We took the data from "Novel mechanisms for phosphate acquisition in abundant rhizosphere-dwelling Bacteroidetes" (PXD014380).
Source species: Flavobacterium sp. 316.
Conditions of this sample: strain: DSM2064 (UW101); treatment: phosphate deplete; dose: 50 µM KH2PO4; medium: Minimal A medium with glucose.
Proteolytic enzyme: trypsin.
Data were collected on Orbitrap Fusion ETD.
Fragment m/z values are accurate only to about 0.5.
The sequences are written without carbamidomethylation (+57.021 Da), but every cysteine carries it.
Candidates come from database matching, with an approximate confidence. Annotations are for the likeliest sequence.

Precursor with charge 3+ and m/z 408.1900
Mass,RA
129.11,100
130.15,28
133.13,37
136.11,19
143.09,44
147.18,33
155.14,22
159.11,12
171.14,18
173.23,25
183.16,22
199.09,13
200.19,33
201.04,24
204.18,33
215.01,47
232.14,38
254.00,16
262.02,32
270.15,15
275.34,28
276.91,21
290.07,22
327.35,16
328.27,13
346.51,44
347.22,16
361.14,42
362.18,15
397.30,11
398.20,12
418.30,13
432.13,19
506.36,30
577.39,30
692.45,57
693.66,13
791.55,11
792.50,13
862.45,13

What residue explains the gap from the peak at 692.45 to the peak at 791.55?
The interval measures 99.10 and matches valine (V), residue mass 99.07.

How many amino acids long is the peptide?
Its length is 11 residues.

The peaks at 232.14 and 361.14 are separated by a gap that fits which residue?
That is a gap of 129.00, so it matches glutamate (E) (residue mass 129.04).

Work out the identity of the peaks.
147.18 y1
275.34 y2
506.36 y4
254.00 y4^2
577.39 y5
692.45 y6
791.55 y7
862.45 y8
232.14 b2
361.14 b3
129.11 y1-H2O
204.18 a2
346.51 y3 or y6^2
432.13 b4 or y8^2

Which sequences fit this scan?
ACEAVDACAKK, 99%

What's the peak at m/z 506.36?
You are looking at y4 at m/z 506.36, which corresponds to the last 4 residues (CAKK), charge 1+.

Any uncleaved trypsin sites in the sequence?
The sequence shows 1: after K10.